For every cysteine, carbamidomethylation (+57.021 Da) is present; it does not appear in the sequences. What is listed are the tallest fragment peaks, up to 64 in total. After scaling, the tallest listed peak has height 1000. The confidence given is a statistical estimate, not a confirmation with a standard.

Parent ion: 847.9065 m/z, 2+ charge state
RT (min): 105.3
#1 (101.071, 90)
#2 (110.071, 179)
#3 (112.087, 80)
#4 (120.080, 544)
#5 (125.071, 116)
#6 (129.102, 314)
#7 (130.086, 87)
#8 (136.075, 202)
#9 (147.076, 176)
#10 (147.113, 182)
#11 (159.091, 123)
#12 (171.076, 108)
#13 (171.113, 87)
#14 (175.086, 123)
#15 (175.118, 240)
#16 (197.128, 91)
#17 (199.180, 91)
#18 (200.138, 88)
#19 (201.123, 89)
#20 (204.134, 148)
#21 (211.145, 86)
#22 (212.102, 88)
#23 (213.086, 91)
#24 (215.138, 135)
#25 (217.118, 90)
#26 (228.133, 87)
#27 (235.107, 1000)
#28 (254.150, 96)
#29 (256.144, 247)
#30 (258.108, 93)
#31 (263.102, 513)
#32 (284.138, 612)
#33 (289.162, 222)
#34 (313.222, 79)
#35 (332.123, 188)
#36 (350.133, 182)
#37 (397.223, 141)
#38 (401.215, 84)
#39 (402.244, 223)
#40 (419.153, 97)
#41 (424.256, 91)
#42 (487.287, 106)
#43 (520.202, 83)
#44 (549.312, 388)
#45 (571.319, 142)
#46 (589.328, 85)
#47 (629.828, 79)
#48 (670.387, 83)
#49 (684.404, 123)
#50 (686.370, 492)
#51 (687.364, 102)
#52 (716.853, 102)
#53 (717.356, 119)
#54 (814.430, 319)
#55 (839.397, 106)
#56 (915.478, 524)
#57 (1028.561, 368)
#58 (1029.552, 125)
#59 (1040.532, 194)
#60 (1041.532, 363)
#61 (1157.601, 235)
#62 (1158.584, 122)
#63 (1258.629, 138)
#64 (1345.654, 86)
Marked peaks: 175.118: y1 | 289.162: y2 | 402.244: y3 | 549.312: y4 | 686.370: y5 | 814.430: y6 | 915.478: y7 | 1028.561: y8 | 1157.601: y9 | 629.828: y10^2 | 716.853: y12^2 | 263.102: b2 | 350.133: b3 | 332.123: b3-H2O | 419.153: b4-H2O | 520.202: b5-H2O | 235.107: a2 | 839.397: precursor-NH3^2 | 197.128: internal LT-H2O | 200.138: internal LN-CO | 215.138: internal LT | 228.133: internal LN | 101.071: imm(Q) | 110.071: imm(H) | 112.087: imm(R-NH3) | 120.080: imm(F) | 717.356: y12^2 isotope
Possible identities:
#1 DFSSTELTQHFLNR (prob. 99%)
Calculated mass: 1693.8060 Da
Precursor mass error: -4.5 ppm
Matched intensity: 56%
Bonds covered: 12 of 13
Stretches of unproven order: D1-F2

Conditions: Digestion enzyme: trypsin. Fragmentation was carried out by HCD, with Q Exactive as the instrument.